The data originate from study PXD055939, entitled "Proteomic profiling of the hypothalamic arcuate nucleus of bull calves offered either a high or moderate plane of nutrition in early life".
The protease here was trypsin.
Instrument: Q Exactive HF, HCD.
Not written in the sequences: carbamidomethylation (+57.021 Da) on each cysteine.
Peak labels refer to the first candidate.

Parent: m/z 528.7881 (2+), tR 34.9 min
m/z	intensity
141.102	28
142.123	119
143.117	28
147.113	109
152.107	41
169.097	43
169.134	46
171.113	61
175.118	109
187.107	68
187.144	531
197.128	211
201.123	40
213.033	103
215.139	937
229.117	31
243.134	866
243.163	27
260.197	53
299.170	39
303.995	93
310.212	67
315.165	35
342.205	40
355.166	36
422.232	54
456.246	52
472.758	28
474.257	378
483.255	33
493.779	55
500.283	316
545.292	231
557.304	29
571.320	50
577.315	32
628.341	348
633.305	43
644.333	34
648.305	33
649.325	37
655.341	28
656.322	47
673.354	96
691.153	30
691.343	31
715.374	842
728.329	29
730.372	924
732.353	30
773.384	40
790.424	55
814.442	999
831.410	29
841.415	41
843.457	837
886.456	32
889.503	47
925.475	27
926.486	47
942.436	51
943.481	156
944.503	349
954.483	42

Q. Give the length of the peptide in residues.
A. It has 10 residues.

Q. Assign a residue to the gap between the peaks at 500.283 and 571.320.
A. Taking the difference yields 71.037, in agreement with alanine (A), residue mass 71.037.

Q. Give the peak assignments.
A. 175.118 = y1, 500.283 = y4, 571.320 = y5, 628.341 = y6, 715.374 = y7, 814.442 = y8, 943.481 = y9, 243.134 = b2, 342.205 = b3, 483.255 = y4-17, 925.475 = y9-18, 215.139 = a2, 141.102 = internal AP-28, 169.097 = internal AP, 169.134 = internal PV-28, 187.107 = internal VS, 197.128 = internal PV, 201.123 = internal EV-28, 229.117 = internal EV, 315.165 = internal VSGA

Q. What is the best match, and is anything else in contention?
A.
  IEVSGAPVER (confident)
Apparently also in the isolation window: ITIGQAPTEK [z=2] - 147.113 = y1, 474.257 = y4, 545.292 = y5, 673.354 = y6, 730.372 = y7, 843.457 = y8, 944.503 = y9